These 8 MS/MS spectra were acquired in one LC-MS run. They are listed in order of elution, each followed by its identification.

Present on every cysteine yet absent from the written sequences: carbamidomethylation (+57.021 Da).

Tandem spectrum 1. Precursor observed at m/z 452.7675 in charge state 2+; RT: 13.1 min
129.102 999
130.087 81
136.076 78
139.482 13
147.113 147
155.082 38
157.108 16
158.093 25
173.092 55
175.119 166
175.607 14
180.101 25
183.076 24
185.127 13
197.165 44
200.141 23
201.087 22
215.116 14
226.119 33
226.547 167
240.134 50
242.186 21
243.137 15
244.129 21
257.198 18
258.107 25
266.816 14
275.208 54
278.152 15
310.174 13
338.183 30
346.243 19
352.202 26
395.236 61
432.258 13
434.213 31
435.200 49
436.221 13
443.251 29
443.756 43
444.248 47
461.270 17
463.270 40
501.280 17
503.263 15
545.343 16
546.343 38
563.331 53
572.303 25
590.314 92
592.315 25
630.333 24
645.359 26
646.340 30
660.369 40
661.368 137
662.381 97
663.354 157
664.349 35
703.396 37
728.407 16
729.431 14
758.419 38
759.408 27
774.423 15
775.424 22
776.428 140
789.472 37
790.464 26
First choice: KLAEGMKK
Probability correct: 0.99
Molecular formula: C39H73N11O11S
Identified fragments: y1 (147.113) | y2 (275.208) | y4 (463.270) | y5 (592.315) | y6 (663.354) | y7 (776.428) | b2 (242.186) | b6 (630.333) | b7 (758.419) | y1-H2O (129.102) | y1-NH3 (130.087) | y2-H2O (257.198) | y7-NH3 (759.408) | prec-H2O^2 (443.756) | prec-NH3^2 (444.248) | int. AEG (258.107)

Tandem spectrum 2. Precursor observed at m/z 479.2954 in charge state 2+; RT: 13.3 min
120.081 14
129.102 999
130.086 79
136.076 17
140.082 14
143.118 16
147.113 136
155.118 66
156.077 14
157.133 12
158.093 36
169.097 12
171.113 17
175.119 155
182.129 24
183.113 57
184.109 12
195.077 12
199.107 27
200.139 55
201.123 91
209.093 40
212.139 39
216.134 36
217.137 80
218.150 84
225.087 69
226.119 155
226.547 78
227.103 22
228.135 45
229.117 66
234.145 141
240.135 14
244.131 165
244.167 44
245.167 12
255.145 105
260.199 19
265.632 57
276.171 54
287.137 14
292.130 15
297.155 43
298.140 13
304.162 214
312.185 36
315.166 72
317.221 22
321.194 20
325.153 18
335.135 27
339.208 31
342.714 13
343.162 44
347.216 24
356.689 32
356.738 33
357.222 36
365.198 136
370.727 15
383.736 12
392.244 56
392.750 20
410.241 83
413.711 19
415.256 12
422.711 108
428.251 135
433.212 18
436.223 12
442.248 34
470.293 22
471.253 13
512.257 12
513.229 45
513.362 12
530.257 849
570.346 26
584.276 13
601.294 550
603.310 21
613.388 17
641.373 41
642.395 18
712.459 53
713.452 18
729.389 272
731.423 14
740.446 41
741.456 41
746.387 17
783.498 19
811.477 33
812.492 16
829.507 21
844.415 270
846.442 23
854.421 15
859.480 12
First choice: RGIDKAVAK
Probability correct: 0.90
Molecular formula: C41H76N14O12
Identified fragments: y1 (147.113) | y2 (218.150) | y3 (317.221) | b4 (442.248) | b5 (570.346) | b6 (641.373) | b6^2 (321.194) | b7 (740.446) | b7^2 (370.727) | b8 (811.477) | y1-H2O (129.102) | y1-NH3 (130.086) | y2-H2O (200.139) | y2-NH3 (201.123) | y8-H2O^2 (392.244) | b6-H2O^2 (312.185) | prec-H2O^2 (470.293)

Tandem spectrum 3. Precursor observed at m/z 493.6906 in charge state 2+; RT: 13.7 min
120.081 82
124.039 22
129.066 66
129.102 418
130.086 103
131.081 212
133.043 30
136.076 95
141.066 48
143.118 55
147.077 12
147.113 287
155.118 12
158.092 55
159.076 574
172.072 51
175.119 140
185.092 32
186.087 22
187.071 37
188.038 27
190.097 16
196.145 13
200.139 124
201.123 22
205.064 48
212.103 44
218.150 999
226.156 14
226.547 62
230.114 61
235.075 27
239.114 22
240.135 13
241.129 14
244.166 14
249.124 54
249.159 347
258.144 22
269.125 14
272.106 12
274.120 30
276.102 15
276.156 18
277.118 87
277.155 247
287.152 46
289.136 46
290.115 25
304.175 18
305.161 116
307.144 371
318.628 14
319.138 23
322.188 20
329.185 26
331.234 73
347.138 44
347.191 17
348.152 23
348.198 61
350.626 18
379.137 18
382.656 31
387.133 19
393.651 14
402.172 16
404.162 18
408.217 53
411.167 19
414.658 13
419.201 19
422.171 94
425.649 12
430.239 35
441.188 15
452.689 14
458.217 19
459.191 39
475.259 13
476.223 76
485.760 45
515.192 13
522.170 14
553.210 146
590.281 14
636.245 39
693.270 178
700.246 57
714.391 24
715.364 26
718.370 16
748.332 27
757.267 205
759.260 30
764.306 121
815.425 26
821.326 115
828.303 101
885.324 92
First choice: TGAGM[Oxidation]MDCK
Probability correct: 0.98
Molecular formula: C36H63N11O15S3
Identified fragments: y1 (147.113) | y2 (307.144) | y3 (422.171) | y4 (553.210) | y5 (700.246) | y5^2 (350.626) | y6 (757.267) | y6^2 (379.137) | y7 (828.303) | y7^2 (414.658) | y8 (885.324) | b2 (159.076) | b3 (230.114) | y1-H2O (129.102) | y1-NH3 (130.086) | y2-NH3 (290.115) | y3-H2O (404.162) | y5-CH4SO (636.245) | y5-CH4SO^2 (318.628) | y6-CH4SO (693.270) | y6-CH4SO^2 (347.138) | y7-CH4SO (764.306) | y7-CH4SO^2 (382.656) | y8-CH4SO (821.326) | b2-H2O (141.066) | b3-H2O (212.103) | b4-H2O (269.125) | a2 (131.081) | int. GAG (186.087) | int. AGM[Oxidation] (276.102) | immonium C(cam) (133.043)

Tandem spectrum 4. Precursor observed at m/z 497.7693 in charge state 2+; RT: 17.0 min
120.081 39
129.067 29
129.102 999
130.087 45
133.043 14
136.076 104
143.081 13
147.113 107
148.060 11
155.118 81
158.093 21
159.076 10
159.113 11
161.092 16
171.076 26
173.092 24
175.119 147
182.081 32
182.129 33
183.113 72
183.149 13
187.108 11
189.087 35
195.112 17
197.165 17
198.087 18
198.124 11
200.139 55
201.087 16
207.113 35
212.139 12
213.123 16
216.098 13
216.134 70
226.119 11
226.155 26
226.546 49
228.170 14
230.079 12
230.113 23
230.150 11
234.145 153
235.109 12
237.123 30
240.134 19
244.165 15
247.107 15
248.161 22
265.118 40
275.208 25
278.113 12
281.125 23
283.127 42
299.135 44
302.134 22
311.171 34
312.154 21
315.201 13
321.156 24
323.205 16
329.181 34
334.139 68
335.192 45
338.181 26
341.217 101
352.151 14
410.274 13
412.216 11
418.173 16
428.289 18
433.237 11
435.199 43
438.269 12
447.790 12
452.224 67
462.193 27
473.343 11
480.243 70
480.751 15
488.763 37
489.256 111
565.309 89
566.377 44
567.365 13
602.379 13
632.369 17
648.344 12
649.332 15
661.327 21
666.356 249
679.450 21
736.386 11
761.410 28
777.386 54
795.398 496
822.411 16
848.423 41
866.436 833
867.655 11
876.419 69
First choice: KAETINYR
Probability correct: 0.99
Molecular formula: C43H71N13O14
Identified fragments: y1 (175.119) | y2 (338.181) | y3 (452.224) | y4 (565.309) | y5 (666.356) | y6 (795.398) | y7 (866.436) | b2 (200.139) | b3 (329.181) | y1-NH3 (158.093) | y2-NH3 (321.156) | y3-NH3 (435.199) | y5-H2O (648.344) | y5-NH3 (649.332) | y6-H2O (777.386) | y7-H2O (848.423) | b2-H2O (182.129) | b2-NH3 (183.113) | b3-H2O (311.171) | b3-NH3 (312.154) | b4-H2O (412.216) | prec-H2O^2 (488.763) | prec-NH3^2 (489.256) | int. AE-CO (173.092) | int. AE (201.087) | int. NY (278.113) | int. AET (302.134) | immonium Y (136.076)
Further peaks fit a co-eluting peptide: VSKLPKPPK/2 at m/z 497.33, with y1 (147.113) | b2 (187.108) | y2 (244.165) | b3 (315.201) | y3 (341.217) | b4 (428.289) | y6 (679.450)

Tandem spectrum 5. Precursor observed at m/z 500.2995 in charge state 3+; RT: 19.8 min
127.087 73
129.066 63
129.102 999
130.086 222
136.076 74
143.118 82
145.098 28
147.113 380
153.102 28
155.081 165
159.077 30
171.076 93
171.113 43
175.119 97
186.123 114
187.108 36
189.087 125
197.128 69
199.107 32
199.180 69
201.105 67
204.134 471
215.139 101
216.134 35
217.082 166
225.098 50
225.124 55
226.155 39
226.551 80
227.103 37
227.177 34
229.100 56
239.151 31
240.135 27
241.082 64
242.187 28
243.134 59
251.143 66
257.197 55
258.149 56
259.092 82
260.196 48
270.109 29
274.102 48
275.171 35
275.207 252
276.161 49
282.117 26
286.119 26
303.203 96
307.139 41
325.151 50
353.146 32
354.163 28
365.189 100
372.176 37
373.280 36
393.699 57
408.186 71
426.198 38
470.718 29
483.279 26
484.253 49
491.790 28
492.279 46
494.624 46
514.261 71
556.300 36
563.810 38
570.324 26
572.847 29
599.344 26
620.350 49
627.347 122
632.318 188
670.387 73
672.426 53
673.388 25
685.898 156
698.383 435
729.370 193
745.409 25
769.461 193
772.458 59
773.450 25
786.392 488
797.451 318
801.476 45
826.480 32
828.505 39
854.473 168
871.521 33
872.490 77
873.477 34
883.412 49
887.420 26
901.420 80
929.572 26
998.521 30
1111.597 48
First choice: KPESKKEGLEIIK
Probability correct: 0.90
Molecular formula: C67H119N17O21
Identified fragments: y1 (147.113) | y2 (260.196) | y3 (373.280) | y6 (672.426) | y7 (801.476) | y8 (929.572) | y10^2 (572.847) | y12^2 (685.898) | b2 (226.155) | b5 (570.324) | b10^2 (563.810) | b11^2 (620.350) | y1-H2O (129.102) | y1-NH3 (130.086) | y2-H2O (242.187) | prec-NH3^3 (494.624)
Further peaks fit a co-eluting peptide: VREEIAVGK/2 at m/z 500.79, with y2 (204.134) | y3 (303.203) | b4 (514.261) | b5 (627.347) | b6 (698.383) | y7 (745.409) | b7 (797.451) | b8 (854.473)

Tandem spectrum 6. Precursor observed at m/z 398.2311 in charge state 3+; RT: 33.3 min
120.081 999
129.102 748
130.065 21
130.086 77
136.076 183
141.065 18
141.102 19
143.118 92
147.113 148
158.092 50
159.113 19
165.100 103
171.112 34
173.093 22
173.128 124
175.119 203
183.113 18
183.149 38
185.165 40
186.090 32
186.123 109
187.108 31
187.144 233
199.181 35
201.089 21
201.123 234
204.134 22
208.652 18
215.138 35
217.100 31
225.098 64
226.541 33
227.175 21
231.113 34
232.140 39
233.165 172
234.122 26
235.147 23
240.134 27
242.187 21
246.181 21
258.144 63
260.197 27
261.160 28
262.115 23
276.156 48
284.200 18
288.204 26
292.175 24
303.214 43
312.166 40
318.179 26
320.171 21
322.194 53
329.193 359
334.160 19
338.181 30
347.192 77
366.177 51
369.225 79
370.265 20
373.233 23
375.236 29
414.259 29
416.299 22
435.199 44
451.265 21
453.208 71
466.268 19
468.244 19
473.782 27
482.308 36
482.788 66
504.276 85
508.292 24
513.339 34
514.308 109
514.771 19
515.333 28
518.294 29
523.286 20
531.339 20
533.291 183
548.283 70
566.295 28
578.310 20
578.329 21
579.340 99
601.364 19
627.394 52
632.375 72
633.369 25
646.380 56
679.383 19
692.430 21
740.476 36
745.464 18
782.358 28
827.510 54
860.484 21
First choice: DIHSLLGKPGR
Probability correct: 0.99
Molecular formula: C52H89N17O15
Identified fragments: y1 (175.119) | y2 (232.140) | y3 (329.193) | y3^2 (165.100) | y5 (514.308) | y6 (627.394) | y7 (740.476) | y8 (827.510) | y8^2 (414.259) | y9^2 (482.788) | y9^3 (322.194) | b3 (366.177) | b4 (453.208) | b5 (566.295) | b6 (679.383) | y1-NH3 (158.092) | y3-NH3 (312.166) | y9-H2O^2 (473.782) | b4-H2O (435.199) | b5-H2O (548.283) | a2 (201.123) | a3 (338.181) | int. IHSL (451.265)
Further peaks fit a co-eluting peptide: FLSVAEK/2 at m/z 397.23, with y1 (147.113) | b2 (261.160) | y2 (276.156) | y3 (347.192) | b5 (518.294) | y5 (533.291) | y6 (646.380)

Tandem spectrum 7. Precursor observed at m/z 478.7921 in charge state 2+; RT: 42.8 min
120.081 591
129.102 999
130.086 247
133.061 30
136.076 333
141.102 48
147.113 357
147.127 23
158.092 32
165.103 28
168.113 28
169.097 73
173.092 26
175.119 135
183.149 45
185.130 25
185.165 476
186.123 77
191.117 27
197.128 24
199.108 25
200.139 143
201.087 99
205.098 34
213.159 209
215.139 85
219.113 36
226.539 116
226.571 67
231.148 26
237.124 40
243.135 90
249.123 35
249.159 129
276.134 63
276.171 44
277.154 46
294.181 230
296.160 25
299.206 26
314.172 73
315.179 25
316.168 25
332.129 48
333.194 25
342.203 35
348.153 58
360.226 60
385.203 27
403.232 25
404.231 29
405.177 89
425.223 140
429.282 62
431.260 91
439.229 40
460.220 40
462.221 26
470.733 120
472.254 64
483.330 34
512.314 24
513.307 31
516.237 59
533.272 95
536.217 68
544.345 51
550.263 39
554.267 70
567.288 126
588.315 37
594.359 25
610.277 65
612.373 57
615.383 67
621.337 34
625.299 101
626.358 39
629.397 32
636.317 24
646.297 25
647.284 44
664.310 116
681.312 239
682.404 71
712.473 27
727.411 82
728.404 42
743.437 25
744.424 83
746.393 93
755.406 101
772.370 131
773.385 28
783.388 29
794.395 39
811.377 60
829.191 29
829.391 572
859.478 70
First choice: VLEAIAKVN
Probability correct: 0.90
Molecular formula: C43H77N11O13
Identified fragments: y1 (133.061) | y3 (360.226) | y4 (431.260) | y5 (544.345) | y6 (615.383) | y7 (744.424) | b2 (213.159) | b3 (342.203) | a2 (185.165)
Further peaks fit a co-eluting peptide: KGFAEMFK/2 at m/z 479.25, with y1 (147.113) | b2 (186.123) | y2 (294.181) | b3 (333.194) | b4 (404.231) | y3 (425.223) | b5 (533.272) | y4 (554.267) | y5 (625.299) | b6 (664.310) | y6 (772.370) | b7 (811.377) | y7 (829.391)

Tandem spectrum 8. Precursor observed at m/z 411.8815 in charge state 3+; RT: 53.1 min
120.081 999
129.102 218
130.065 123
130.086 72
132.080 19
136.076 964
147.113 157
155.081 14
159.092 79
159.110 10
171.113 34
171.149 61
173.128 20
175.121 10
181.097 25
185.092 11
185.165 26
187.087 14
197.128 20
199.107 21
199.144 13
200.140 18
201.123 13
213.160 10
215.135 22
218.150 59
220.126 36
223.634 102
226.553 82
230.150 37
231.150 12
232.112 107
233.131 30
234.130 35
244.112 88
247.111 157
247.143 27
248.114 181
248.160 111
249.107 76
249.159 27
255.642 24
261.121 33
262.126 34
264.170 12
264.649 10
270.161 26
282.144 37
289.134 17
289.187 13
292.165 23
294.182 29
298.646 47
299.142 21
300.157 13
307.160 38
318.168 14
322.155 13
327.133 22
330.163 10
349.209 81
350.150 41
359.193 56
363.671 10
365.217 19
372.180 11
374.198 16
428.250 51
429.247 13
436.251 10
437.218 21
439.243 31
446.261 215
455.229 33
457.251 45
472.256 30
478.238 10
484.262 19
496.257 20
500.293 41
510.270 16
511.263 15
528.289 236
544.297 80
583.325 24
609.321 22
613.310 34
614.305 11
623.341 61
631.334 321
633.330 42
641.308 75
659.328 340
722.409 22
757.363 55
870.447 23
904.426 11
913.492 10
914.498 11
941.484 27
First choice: KYYWFPTTK
Probability correct: 0.99
Molecular formula: C63H84N12O14
Identified fragments: y1 (147.113) | y2 (248.160) | y3 (349.209) | y4 (446.261) | y4^2 (223.634) | b2 (292.165) | b3 (455.229) | b4 (641.308) | y1-H2O (129.102) | y1-NH3 (130.086) | y2-H2O (230.150) | y4-H2O (428.250) | b3-H2O (437.218) | a2 (264.170) | a4 (613.310) | int. PT-CO (171.113) | int. PT-H2O (181.097) | int. PT (199.107) | int. PTT-H2O (282.144) | int. PTT (300.157) | int. YW-CO (322.155) | int. YY (327.133) | int. YW (350.150) | immonium F (120.081) | immonium Y (136.076) | immonium W (159.092)

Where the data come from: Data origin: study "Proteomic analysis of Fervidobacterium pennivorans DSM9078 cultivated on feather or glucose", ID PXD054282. Origin (species): Fervidobacterium pennivorans DSM 9078. Sample conditions: strain: DSM 9078; genome: CP003260. enzyme=trypsin. Instrument | Orbitrap Exploris 480.